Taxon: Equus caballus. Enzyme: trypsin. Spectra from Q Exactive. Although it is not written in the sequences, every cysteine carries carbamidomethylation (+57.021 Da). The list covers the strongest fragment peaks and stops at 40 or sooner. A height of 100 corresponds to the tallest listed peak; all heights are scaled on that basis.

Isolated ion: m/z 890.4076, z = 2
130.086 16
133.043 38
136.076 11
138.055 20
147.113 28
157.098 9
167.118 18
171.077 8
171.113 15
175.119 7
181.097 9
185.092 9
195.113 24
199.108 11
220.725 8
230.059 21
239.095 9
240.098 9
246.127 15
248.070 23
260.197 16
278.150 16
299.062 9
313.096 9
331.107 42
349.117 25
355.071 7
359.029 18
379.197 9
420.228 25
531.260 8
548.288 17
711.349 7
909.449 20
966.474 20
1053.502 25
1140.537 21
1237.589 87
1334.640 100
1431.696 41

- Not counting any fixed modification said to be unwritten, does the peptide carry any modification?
  No.

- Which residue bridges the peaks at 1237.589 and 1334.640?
  Peak-to-peak difference 97.051; matches proline (P), residue mass 97.053.

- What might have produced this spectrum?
  CSTPPPSSGPTYQCLK, 0.99

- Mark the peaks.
  1334.640: y12 | 1237.589: y11 | 331.107: b3-H2O | 1431.696: y13 | 133.043: a1 | 147.113: y1 | 349.117: b3 | 420.228: y3 | 1053.502: y9 | 195.113: int(PP) | 248.070: b2 | 1140.537: y10 | 230.059: b2-H2O | 909.449: y7 | 966.474: y8 | 167.118: int(PP-CO) | 548.288: y4 | 130.086: y1-NH3 | 260.197: y2 | 171.113: int(TP-CO) | 136.076: imm(Y) | 199.108: int(TP) | 181.097: int(TP-H2O) | 157.098: int(PS-CO) | 379.197: int(PPPS) | 185.092: int(PS) | 531.260: y4-NH3 | 711.349: y5